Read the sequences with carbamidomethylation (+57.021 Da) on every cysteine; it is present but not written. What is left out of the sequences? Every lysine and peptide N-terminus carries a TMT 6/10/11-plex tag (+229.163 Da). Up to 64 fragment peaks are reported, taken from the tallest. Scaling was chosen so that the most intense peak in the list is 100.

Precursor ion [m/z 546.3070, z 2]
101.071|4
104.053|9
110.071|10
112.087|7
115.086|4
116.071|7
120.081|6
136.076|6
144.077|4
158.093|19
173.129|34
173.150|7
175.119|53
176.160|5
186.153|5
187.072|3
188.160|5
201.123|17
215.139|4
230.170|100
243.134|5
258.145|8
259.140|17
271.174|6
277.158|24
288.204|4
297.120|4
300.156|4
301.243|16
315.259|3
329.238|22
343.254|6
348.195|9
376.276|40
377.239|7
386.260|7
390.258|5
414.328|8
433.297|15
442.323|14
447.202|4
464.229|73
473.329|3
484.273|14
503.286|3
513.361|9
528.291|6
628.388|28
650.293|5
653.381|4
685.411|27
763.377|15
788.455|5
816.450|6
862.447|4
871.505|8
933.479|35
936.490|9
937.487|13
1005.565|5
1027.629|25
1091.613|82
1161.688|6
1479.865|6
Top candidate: VLADGMTR
Confidence in the match: 99%
PTMs: only the fixed ones
Theoretical neutral mass: 1090.6008 Da
Mass error: -1.2 ppm
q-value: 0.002
Protein: 3-hydroxy-3-methylglutaryl-coenzyme A reductase (HMGCR, P04035)
Location: 583-590
Taxon: Homo sapiens
Precursor neutral mass: 1090.599 Da
Order not shown by the fragments: none
Ion assignments:
101.071|4 none
104.053|9 imm(M)
110.071|10 none
112.087|7 imm(R-NH3)
115.086|4 none
116.071|7 none
120.081|6 none
136.076|6 none
144.077|4 none
158.093|19 y1-NH3
173.129|34 none
173.150|7 none
175.119|53 y1
176.160|5 none
186.153|5 none
187.072|3 none
188.160|5 none
201.123|17 none
215.139|4 none
230.170|100 whole tag
243.134|5 none
258.145|8 none
259.140|17 y2-NH3
271.174|6 none
277.158|24 none
288.204|4 none
297.120|4 none
300.156|4 int LAD
301.243|16 a1
315.259|3 none
329.238|22 b1
343.254|6 none
348.195|9 none
376.276|40 none
377.239|7 none
386.260|7 none
390.258|5 none
414.328|8 a2
433.297|15 none
442.323|14 b2
447.202|4 y4-NH3
464.229|73 y4
473.329|3 none
484.273|14 none
503.286|3 none
513.361|9 b3
528.291|6 none
628.388|28 b4
650.293|5 y6
653.381|4 none
685.411|27 b5
763.377|15 y7
788.455|5 a6
816.450|6 b6
862.447|4 none
871.505|8 none
933.479|35 none
936.490|9 none
937.487|13 none
1005.565|5 none
1027.629|25 none
1091.613|82 parent
1161.688|6 none
1479.865|6 none

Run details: The sample originates from Homo sapiens. Sample details: material: esophageal biopsy; multiplexed: Barrett's esophagus, paired adjacent normal and non-Barrett's control biopsies. The proteins underwent trypsin digestion. Recorded on Q Exactive HF-X. These are deconvoluted peaks, so an ion of higher charge, the precursor included, can appear at its 1+ m/z.